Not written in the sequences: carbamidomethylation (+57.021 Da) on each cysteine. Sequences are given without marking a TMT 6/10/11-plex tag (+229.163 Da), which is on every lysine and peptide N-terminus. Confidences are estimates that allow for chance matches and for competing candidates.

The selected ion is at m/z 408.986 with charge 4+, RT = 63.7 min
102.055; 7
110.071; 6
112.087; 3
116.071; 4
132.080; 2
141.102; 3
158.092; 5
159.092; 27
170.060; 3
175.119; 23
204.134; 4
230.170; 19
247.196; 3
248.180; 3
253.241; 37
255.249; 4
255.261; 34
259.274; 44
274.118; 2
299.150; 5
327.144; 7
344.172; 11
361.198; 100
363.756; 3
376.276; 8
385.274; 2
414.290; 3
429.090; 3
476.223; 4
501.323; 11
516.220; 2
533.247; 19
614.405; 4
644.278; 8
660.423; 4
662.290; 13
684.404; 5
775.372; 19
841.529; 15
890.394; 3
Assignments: {"y1": 175.119, "y2": 361.198, "y3": 476.223, "y4": 533.247, "y5": 662.290, "y6": 775.372, "y7": 890.394, "y1-NH3": 158.092, "y2-NH3": 344.172, "y4-NH3": 516.220, "y5-H2O": 644.278, "b2-NH3 2+": 363.756, "b3-NH3": 841.529, "Imm-E": 102.055, "Imm-R-NH3": 112.087, "Imm-W": 159.092, "tag ion": 230.170}
Assignment: RKDLEGDWR
Match confidence: high, 99%
Other contenders: n/a
Mods: only the fixed ones; Molecular formula: C66[13C]8H119N19[15N]2O20; Monoisotopic mass: 1631.9149 Da; Cleavages seen: 7 of 8; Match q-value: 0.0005; Protein match: CCDC81 HU domain-containing protein (MGAL_10B040399, A0A8B6F3E2); Location: 633-641; Measured neutral mass: 1631.915 Da; Residues the ladder does not order: R1-K2

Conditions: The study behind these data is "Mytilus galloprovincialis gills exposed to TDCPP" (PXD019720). Taxon: Mytilus galloprovincialis. Sample details: run type: fraction series; material: gills; mixed conditions: control, solvent control (acetone) and TDCPP 10 µg/L at 7 and 28 days; extract: high pH reversed-phase peptide fraction; fraction: fraction 5. Digestion was done with trypsin. Mass spectrometer used: LTQ Orbitrap Elite.